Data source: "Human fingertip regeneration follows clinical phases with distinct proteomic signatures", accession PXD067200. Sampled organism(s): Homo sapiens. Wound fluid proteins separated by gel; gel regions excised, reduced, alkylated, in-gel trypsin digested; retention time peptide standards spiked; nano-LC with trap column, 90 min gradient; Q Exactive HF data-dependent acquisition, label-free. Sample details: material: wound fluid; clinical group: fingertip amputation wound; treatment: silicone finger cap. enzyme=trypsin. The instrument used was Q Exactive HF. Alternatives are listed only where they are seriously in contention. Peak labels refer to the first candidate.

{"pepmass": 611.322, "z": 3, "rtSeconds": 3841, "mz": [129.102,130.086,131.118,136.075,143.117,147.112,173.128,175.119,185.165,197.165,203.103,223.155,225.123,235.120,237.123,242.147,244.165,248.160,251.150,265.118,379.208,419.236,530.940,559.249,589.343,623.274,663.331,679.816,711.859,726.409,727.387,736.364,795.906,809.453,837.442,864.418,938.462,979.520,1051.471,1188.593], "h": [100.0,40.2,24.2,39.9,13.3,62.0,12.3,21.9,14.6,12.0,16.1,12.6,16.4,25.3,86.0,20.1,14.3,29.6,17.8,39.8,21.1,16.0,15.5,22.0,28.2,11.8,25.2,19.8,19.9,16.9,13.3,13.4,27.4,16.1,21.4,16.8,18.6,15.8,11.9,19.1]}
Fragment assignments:
147.112 → y1
248.160 → y2
726.409 → y6
727.387 → y12(2+)
795.906 → y13(2+)
530.940 → y13(3+)
242.147 → b2
379.208 → b3
864.418 → b7
679.816 → b11(2+)
736.364 → b12(2+)
129.102 → y1-18
130.086 → y1-17
837.442 → y7-18
225.123 → b2-17
Best hit: LQHLENELT[+27.9949]HDIITK
ID confidence: fairly confident
Alternatives: none found
Mods: formylation on T9 | Monoisotopic mass: 1830.9476 Da | From protein: Alpha-1-antitrypsin (SERPINA1, P01009)